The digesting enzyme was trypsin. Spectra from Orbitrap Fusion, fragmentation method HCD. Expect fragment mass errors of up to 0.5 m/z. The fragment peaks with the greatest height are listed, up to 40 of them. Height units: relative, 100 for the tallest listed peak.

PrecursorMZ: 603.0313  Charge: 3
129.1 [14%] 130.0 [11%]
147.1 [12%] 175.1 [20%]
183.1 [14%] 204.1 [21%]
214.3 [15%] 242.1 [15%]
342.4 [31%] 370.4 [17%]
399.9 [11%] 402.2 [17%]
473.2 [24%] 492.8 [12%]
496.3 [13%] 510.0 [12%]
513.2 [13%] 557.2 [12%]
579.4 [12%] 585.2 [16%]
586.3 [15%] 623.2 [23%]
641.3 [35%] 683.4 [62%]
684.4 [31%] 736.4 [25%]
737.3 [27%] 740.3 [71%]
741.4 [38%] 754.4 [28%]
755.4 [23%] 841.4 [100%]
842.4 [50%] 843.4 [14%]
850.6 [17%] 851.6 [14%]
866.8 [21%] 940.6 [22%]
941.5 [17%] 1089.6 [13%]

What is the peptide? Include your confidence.
QLQTGLLLVTGPLAINR
Posterior probability: 99%

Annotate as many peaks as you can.
y1 (175.1); b2 (242.1); y6++ (342.4); y3 (402.2); y4 (473.2); y5 (586.3); b6-H2O (623.2); b6 (641.3); y6 (683.4); y6 M+1 (684.4); b7-H2O (736.4); b7-NH3 (737.3); y7 (740.3); y7 M+1 (741.4); b7 (754.4); y8 (841.4); y8 M+1 (842.4); y9 (940.6)

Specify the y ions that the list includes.
y1, y3, y4, y5, y6, y7, y8 and y9.